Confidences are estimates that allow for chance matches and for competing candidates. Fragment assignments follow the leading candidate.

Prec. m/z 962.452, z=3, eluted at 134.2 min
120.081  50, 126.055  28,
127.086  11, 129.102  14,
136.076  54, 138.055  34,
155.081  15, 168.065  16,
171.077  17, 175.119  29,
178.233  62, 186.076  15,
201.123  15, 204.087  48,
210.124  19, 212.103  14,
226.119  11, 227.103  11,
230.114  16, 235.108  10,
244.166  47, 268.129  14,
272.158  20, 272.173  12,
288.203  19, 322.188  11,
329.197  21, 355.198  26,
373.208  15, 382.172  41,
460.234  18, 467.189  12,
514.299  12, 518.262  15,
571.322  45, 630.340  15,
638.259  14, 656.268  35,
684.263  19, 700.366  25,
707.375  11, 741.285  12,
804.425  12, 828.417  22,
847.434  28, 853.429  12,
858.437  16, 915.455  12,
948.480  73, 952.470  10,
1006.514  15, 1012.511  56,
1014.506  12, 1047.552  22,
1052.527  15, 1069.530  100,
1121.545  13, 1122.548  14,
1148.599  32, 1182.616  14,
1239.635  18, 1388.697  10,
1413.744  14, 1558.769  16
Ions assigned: 175.119 [y1+] | 288.203 [y2+] | 514.299 [y4+] | 571.322 [y5+] | 700.366 [y6+] | 847.434 [y7+] | 948.480 [y8+] | 1047.552 [y9+] | 1148.599 [y10+] | 272.158 [b2+] | 373.208 [b3+] | 355.198 [b3-H2O+] | 518.262 [b4-H2O+] | 244.166 [a2+] | 120.081 [Imm-F] | 136.076 [Imm-Y]
Peptide: (+57.02)-TLTYFNYDQSGDFQTVTFEGPEIR 0.35 or other 0.65
Observed mass: 2884.334 Da

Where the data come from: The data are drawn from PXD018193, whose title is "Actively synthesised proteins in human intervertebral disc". The sample was sourced from Homo sapiens. Conditions of this sample: material: annulus fibrosus; clinical group: adolescent idiopathic scoliosis (young, non-degenerated); treatment: ex vivo explant culture with heavy arginine and lysine in hypoxia (1% oxygen); time: 7 days; medium: arginine- and lysine-free alpha-MEM with 10% dialysed FBS, Arg6 and Lys4. The digest was prepared with trypsin. The spectra come from Orbitrap Fusion Lumos, and fragmentation was by HCD.